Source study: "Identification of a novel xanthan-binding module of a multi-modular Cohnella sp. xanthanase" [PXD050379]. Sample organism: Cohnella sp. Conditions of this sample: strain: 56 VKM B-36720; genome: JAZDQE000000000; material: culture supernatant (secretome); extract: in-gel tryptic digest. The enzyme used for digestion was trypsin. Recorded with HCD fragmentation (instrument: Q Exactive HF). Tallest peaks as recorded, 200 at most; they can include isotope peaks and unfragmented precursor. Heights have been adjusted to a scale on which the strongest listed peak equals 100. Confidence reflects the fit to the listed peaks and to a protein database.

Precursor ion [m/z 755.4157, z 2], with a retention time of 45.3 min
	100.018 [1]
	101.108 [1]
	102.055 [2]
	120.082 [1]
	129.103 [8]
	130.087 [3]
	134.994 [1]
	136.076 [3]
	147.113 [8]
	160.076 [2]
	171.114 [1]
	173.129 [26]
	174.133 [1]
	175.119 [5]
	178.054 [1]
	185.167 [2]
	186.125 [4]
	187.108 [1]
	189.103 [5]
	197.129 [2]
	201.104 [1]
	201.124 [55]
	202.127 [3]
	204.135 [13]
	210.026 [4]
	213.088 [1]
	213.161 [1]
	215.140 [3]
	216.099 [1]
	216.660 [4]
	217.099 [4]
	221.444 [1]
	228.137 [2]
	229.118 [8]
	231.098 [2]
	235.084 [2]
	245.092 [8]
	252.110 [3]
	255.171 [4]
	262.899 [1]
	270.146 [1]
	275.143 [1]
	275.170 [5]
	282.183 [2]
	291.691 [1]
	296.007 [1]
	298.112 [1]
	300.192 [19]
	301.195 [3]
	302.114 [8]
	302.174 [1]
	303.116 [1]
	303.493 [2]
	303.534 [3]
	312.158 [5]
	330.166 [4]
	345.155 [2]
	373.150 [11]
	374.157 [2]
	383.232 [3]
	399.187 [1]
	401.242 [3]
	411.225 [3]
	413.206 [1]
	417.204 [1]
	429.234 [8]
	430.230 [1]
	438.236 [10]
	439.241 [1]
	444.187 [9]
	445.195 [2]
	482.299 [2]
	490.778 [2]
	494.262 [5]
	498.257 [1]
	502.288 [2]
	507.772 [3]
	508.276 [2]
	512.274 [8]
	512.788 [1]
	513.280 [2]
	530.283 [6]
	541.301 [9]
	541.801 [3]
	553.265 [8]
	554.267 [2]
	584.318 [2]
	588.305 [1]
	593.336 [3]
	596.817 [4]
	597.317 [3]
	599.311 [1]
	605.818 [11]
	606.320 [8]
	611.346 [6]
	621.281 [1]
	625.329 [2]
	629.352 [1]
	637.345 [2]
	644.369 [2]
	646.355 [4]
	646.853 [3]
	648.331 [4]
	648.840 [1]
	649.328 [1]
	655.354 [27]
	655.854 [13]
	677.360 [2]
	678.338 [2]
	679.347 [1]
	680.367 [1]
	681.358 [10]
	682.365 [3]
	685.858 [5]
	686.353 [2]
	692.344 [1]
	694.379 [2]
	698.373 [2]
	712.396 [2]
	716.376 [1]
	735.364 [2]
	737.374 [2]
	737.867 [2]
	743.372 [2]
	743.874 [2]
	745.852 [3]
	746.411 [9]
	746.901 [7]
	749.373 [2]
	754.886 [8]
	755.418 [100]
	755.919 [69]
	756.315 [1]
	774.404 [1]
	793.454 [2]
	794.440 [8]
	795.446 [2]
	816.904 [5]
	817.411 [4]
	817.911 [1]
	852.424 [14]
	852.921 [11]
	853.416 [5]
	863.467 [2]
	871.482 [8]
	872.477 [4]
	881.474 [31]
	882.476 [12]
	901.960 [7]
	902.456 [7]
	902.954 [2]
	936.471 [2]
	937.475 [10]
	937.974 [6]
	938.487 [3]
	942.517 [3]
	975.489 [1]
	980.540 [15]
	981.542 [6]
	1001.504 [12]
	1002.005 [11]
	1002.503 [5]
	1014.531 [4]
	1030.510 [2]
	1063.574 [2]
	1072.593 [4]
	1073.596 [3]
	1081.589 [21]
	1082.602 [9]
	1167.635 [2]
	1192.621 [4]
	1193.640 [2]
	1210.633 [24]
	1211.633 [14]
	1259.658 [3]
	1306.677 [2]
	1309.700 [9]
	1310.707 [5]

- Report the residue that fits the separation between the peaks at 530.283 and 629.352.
  The gap comes to 99.069. The residue that fits is valine (V), residue mass 99.068.

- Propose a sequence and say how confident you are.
  SLVETVSLKDYAGK
Assignment confidence: high
Runners-up: -

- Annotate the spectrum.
  147.113: y(1)
204.135: y(2)
275.170: y(3)
438.236: y(4)
553.265: y(5)
681.358: y(6)
794.440: y(7)
881.474: y(8)
980.540: y(9)
490.778: y(9)^2
1081.589: y(10)
541.301: y(10)^2
1210.633: y(11)
605.818: y(11)^2
1309.700: y(12)
655.354: y(12)^2
201.124: b(2)
300.192: b(3)
429.234: b(4)
530.283: b(5)
629.352: b(6)
1072.593: b(10)
129.103: y(1)-18
130.087: y(1)-17
186.125: y(2)-18
187.108: y(2)-17
863.467: y(8)-18
1063.574: y(10)-18
1192.621: y(11)-18
596.817: y(11)-18^2
646.355: y(12)-18^2
282.183: b(3)-18
411.225: b(4)-18
512.274: b(5)-18
611.346: b(6)-18
698.373: b(7)-18
173.129: a(2)
401.242: a(4)
502.288: a(5)
746.411: prec-18^2
746.901: prec-17^2
755.418: prec^2
185.167: LV-28 internal
213.088: ET-18 internal
213.161: LV internal
229.118: VE internal
231.098: ET internal
312.158: VET-18 internal
330.166: VET internal
101.108: immonium K
102.055: immonium E
136.076: immonium Y
174.133: a(2) 13C
202.127: b(2) 13C
301.195: b(3) 13C
439.241: y(4) 13C
513.280: b(5)-18 13C
541.801: y(10)^2 13C
554.267: y(5) 13C
597.317: y(11)-18^2 13C
606.320: y(11)^2 13C
646.853: y(12)-18^2 13C
655.854: y(12)^2 13C
682.365: y(6) 13C
755.919: prec^2 13C
795.446: y(7) 13C
882.476: y(8) 13C
981.542: y(9) 13C
1073.596: b(10) 13C
1211.633: y(11) 13C
1310.707: y(12) 13C

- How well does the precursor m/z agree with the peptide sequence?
  Expected m/z 755.4116; deviation +5.4 ppm.

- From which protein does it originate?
  Thiol peroxidase (tpx, A0ABT6TDM3, Cohnella hashimotonis), residues 37 to 50.

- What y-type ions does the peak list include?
  y1, y2, y3, y4, y5, y6, y7, y8, y9, y10, y11 and y12.

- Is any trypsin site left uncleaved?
  1 missed: after K9.